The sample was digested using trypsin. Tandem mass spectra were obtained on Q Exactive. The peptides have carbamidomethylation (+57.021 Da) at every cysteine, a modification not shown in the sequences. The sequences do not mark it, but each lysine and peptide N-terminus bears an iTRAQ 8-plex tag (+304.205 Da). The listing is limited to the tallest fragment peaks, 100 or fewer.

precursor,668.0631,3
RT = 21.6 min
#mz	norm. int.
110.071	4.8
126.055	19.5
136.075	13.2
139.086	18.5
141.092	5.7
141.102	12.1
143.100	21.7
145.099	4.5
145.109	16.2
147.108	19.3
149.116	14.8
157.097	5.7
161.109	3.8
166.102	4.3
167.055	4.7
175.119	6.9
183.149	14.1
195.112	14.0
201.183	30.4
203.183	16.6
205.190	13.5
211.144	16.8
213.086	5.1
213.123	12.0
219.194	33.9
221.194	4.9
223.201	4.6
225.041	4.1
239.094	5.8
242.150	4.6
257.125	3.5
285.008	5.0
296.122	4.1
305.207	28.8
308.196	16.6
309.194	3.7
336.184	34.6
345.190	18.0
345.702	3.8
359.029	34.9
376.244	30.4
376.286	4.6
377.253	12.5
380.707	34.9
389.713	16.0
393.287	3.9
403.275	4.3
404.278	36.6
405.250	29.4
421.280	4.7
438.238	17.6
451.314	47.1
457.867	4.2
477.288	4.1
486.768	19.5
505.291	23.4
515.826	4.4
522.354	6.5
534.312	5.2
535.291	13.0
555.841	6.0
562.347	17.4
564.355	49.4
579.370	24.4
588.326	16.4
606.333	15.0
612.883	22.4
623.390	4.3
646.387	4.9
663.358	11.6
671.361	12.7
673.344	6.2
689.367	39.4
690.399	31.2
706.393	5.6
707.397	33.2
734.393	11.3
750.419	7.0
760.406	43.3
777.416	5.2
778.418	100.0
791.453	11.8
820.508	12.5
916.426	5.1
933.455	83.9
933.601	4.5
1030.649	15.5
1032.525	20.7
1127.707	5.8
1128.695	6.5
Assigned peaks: 308.196 = internal-PPL, 345.702 = y3-NH3 2+, 376.244 = b1, 421.280 = internal-PPLI, 451.314 = y1, 477.288 = a2, 505.291 = b2, 515.826 = y6 2+, 555.841 = y7-NH3 2+, 562.347 = y2-NH3, 564.355 = y7 2+, 579.370 = y2, 588.326 = b3-H2O, 606.333 = b3, 612.883 = y8 2+, 646.387 = internal-PPPLIQ, 689.367 = b4-H2O, 690.399 = y3-NH3, 707.397 = b4, 750.419 = a5, 760.406 = b5-H2O, 778.418 = b5, 820.508 = y4, 933.601 = y5, 1030.649 = y6, 1127.707 = y7
Interpretation: AETTAPPPLIQQK
Reliability: near certain
Modified residues: only the fixed ones | Chemical formula: C76[13C]14H152N22[15N]2O26 | Precursor error: -2.3 ppm | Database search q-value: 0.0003 | Protein: Apoptosis-inducing factor 1, mitochondrial (A0A1I9J7Y8) | Observed mass: 2001.167 Da